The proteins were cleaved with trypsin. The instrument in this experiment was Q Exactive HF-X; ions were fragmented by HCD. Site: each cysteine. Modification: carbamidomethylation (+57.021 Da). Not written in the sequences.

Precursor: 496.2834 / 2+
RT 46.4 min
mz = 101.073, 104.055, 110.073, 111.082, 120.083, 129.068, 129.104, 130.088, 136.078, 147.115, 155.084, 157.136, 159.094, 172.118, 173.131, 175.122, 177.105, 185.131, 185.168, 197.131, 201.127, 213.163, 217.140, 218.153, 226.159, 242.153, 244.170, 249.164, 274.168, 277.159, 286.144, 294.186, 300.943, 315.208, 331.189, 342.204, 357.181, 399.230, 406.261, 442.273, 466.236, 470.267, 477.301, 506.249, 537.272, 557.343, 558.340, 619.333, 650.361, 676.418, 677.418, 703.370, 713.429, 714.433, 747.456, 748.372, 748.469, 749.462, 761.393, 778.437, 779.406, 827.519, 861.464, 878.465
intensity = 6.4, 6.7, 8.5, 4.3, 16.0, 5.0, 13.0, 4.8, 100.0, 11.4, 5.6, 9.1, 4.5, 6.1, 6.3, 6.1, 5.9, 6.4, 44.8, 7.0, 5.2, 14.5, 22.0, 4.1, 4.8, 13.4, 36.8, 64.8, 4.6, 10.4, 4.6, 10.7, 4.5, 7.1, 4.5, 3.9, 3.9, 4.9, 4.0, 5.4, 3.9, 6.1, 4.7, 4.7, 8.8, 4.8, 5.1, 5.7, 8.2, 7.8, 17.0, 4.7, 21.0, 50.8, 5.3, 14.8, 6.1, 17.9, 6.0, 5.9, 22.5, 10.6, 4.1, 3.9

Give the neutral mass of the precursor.
Mass (neutral) 990.552 Da, computed as (m/z − 1.00728) × 2.

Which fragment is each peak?
y(1) 147.115
y(2) 294.186
y(4) 466.236
y(5) 537.272
y(6) 650.361
y(7) 779.406
b(2) 213.163
b(3) 342.204
y(1)-H2O 129.104
y(1)-NH3 130.088
y(2)-NH3 277.159
y(7)-H2O 761.393
a(2) 185.168
internal IAG 242.153
internal IAGD 357.181
immonium F 120.083

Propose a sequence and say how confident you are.
LVEIAGDFK [0.99]
Likely also present: MIELAMER (2+, m/z 496.76): y(1) 175.122, y(4) 506.249, y(5) 619.333, y(6) 748.372, y(7) 861.464